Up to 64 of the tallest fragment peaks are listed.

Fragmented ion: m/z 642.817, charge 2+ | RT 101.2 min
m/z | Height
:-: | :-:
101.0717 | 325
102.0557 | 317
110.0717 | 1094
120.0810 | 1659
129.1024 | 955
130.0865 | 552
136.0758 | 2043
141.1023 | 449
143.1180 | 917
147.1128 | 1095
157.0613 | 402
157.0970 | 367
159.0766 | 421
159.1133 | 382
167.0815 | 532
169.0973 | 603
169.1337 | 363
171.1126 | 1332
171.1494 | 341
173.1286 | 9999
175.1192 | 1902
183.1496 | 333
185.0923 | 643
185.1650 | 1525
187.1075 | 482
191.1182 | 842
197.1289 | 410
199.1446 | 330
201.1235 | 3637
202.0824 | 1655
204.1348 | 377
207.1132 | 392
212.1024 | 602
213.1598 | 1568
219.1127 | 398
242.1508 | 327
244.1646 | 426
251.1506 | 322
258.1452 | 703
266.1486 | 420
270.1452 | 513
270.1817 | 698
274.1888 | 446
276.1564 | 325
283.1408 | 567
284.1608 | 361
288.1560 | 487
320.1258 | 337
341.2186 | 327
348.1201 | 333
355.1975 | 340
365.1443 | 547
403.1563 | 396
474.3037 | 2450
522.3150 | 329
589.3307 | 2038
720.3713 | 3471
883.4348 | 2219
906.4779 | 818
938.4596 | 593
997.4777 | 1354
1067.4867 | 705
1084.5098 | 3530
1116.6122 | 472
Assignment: SLSNYMDTVVR, very strong, 99%
PTMs: none
Calculated mass: 1283.6180 Da
Bonds covered: 8 of 10
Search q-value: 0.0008
Neutral mass: 1283.619 Da
Specificity: one end was not made by the enzyme
Order not shown by the fragments: S1-L2, T8-V9
Assigned peaks: immonium Y = 136.08, int(VV-CO) = 171.15, a2 = 173.13, y1 = 175.12, int(VV) = 199.14, b2 = 201.12, int(SN) = 202.08, b3-H2O = 270.15, y2 = 274.19, b3 = 288.16, int(MDT) = 348.12, int(SNY) = 365.14, y4 = 474.30, y5 = 589.33, y6 = 720.37, y7 = 883.43, y8 = 997.48, y9-NH3 = 1067.49, y9 = 1084.51

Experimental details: Species listed for the study: Caenorhabditis elegans and Homo sapiens. The protein sample was treated with trypsin for digestion. Peptides were fragmented with HCD and the spectra were recorded on Q Exactive HF.